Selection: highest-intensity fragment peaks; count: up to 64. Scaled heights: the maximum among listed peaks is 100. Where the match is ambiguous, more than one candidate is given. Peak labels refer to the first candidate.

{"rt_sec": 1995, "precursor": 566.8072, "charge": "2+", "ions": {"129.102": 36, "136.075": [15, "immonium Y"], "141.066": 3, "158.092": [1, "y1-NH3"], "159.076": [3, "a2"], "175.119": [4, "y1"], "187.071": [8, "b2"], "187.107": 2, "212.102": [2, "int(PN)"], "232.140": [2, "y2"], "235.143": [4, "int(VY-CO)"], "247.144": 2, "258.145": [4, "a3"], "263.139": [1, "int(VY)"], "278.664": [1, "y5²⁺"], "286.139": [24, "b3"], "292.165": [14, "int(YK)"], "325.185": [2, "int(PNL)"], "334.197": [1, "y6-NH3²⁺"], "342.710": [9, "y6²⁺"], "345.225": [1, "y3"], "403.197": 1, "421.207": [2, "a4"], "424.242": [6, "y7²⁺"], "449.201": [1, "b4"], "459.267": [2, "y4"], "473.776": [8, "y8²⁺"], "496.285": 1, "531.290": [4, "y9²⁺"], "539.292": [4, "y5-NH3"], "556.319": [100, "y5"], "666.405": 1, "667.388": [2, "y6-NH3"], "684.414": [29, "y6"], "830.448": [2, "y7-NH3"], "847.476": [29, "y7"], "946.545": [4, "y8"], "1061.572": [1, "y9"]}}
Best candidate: ADVYKPNLGR, probability 99%
Modified residues: none
Molecular formula: C50H81N15O15
Error: -3.4 ppm
Bonds covered: 9 of 9
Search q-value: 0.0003
Observed mass: 1131.600 Da

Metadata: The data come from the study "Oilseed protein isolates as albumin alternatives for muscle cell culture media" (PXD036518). Sample details: organism: Brassica napus; material: rapeseed protein isolate; extract: alkaline extraction, acid precipitation, soluble at pH 7.2, ultrafiltration 3 kDa. The proteins underwent trypsin digestion. Instrument and fragmentation method: Orbitrap Exploris 480, HCD.